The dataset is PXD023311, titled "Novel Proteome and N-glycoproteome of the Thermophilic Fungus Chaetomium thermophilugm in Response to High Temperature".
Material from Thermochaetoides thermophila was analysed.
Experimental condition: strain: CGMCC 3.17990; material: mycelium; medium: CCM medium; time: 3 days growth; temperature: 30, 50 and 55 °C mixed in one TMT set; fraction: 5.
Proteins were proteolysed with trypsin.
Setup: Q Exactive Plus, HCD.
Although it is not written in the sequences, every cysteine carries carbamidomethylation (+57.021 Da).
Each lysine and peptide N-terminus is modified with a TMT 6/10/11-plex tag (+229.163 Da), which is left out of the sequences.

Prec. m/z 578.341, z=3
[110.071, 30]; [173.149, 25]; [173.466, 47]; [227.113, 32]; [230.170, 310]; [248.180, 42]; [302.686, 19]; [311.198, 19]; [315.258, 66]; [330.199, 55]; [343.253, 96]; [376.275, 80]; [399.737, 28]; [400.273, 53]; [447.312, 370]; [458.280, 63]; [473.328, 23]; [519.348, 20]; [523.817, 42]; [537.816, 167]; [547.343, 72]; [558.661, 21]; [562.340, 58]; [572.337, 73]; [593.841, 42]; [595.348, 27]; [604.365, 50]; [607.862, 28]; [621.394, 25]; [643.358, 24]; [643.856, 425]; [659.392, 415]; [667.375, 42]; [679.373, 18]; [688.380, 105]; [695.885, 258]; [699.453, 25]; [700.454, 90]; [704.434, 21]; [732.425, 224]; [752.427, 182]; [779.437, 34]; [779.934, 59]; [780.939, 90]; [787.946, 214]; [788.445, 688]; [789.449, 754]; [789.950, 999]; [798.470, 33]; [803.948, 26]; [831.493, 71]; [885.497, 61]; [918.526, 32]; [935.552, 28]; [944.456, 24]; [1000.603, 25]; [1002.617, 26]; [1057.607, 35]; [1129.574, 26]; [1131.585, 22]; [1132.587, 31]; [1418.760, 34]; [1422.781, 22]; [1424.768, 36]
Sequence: LGFGQVSRPDAK
Confidence in the match: 99%
PTMs: only the fixed ones
Calculated monoisotopic mass: 1732.0037 Da
Matched intensity: 44%
From protein: ARF GTPase activator-like protein (CTHT_0038820, G0S3T9)
Organism: Chaetomium thermophilum
Order not shown by the fragments: none
Fragment ions: 230.170 cleaved tag, 315.258 a(1), 330.199 y(4)^2, 343.253 b(1), 376.275 y(1), 399.737 y(5)-NH3^2, 400.273 b(2), 447.312 y(2), 519.348 a(3), 537.816 b(8)^2, 547.343 b(3), 562.340 y(3), 572.337 parent-H2O^3, 593.841 y(9)^2, 604.365 b(4), 643.856 b(10)^2, 659.392 y(4), 667.375 y(10)^2, 679.373 b(11)^2, 695.885 y(11)^2, 732.425 b(5), 798.470 y(5)-NH3, 831.493 b(6), 885.497 y(6)-NH3, 918.526 b(7), 1057.607 b(8)-NH3